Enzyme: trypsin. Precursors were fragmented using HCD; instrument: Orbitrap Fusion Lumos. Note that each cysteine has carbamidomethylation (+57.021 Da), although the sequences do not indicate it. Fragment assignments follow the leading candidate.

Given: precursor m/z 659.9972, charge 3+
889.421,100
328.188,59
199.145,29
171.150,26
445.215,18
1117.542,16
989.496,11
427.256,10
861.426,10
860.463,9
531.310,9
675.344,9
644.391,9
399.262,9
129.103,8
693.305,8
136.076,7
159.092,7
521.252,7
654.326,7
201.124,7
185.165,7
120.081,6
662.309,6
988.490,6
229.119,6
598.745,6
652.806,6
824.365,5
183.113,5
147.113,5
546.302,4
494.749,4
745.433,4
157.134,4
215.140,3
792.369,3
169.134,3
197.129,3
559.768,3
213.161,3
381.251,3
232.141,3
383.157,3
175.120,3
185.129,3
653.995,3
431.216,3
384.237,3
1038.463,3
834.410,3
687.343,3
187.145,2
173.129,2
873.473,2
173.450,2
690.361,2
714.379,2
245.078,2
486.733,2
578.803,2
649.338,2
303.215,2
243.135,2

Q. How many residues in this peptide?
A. Number of residues: 15.

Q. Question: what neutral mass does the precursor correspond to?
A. 1976.970 Da, which is the difference m/z − 1.00728 multiplied by 3.

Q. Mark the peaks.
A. 147.113 y1 +K | 303.215 y2 +R | 546.302 y4 +NE | 675.344 y5 +E | 861.426 y6 +W | 431.216 y6 2+ | 559.768 y8 2+ +EQ | 384.237 b3 +RNI | 531.310 b4 +F | 644.391 b5 +L | 745.433 b6 +T | 860.463 b7 +D | 129.103 y1-H2O | 486.733 y7-NH3 2+ | 653.995 precursor-H2O 3+ | 654.326 precursor-NH3 3+ | 989.496 precursor 2+ | 120.081 immonium F | 159.092 immonium W

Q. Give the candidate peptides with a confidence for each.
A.
  RNIFLTDEQWENERK (confidence 99%)

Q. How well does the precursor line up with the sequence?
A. Calculated m/z: 659.9974; error: -0.3 ppm.

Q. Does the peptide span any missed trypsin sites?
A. Yes; the enzyme missed 2, after R1 and R14.

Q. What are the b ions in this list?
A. b3, b4, b5, b6 and b7.